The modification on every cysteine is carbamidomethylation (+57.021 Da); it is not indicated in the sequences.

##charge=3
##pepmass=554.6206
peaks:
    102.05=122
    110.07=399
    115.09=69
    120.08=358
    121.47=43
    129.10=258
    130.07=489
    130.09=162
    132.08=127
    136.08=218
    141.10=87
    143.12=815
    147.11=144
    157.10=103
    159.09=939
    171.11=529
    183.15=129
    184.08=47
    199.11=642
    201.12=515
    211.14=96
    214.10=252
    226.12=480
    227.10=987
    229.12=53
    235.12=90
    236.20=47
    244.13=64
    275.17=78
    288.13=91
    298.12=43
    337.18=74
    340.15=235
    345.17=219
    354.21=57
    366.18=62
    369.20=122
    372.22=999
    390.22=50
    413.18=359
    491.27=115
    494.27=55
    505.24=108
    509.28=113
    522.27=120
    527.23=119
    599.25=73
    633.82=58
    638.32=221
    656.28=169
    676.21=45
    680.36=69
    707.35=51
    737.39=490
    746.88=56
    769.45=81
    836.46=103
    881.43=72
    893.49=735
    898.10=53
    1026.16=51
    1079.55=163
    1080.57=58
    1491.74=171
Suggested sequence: VAPEWWGVVEHPQK - 99%
Matched intensity: 73%; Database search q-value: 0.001; Measured neutral mass: 1660.840 Da
Peaks accounted for: 102.05: imm E, 110.07: imm H, 129.10: y1-H2O, 130.09: y1-NH3, 143.12: a2, 147.11: y1, 157.10: internal-GV, 159.09: imm W, 171.11: b2, 199.11: internal-PE-CO, 201.12: internal-VE-CO, 226.12: internal-PQ, 227.10: internal-PE, 229.12: internal-VE, 235.12: internal-HP, 275.17: y2, 354.21: y3-H2O, 366.18: internal-VEH, 369.20: y6++, 372.22: y3, 413.18: internal-PEW, 491.27: y4-H2O, 509.28: y4, 599.25: internal-PEWW, 638.32: y5, 656.28: internal-PEWWG, 737.39: y6, 836.46: y7, 893.49: y8, 1079.55: y9, 1491.74: y12

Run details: The protease here was trypsin. For these measurements the instrument was Q Exactive. Where isotope peaks gave a fragment's charge, it was converted to its singly charged m/z.